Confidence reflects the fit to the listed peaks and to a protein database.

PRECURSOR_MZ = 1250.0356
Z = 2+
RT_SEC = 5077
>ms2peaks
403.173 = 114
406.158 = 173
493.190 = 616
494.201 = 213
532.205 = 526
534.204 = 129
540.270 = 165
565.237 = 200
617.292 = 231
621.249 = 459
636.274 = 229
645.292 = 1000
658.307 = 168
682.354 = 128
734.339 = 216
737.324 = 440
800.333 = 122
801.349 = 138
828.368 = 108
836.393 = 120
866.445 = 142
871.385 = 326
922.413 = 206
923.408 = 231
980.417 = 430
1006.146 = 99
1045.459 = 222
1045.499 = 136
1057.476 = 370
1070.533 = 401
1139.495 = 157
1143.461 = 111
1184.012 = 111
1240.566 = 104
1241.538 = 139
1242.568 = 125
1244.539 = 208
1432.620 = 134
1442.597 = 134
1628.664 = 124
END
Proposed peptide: C(pam)VEELPEWNFDGSSTLQSEGSN, highly likely
PTMs: propionamide on C1 | Theoretical neutral mass: 2498.0544 Da | Matched intensity: 47% | Bond coverage: 10 of 21 | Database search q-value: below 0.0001 | Source protein: Glutamine synthetase (GLUL, P15104) | Location: 53-74 | Measured neutral mass: 2498.057 Da | Termini: one end was not made by the enzyme | Order not fixed by the main ion series: C1-E3, P6-E7, N9-S13, S14-T15, E19-N22
Assigned peaks:
406.16: y4
493.19: y5 +S
621.25: y6 +Q
734.34: y7 +L
922.41: y9 +ST
1442.60: y14
1628.66: y15 +W
403.17: b3 +C(pam)VE
532.21: b4 +E
645.29: b5 +L
871.39: b7 +PE
1057.48: b8 +W
1241.54: precursor-NH3^2+

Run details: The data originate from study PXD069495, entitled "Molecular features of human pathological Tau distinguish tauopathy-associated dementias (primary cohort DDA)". Organism(s): Homo sapiens. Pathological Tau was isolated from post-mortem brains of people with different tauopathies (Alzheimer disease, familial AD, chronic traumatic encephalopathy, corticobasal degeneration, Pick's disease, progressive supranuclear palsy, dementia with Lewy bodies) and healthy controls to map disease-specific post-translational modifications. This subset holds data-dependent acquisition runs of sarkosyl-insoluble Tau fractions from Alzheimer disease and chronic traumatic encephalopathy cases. The sample: material: cerebral cortex; clinical group: chronic traumatic encephalopathy; extract: sarkosyl-insoluble fraction. Cleavage enzyme: trypsin. Spectrometer: timsTOF Pro.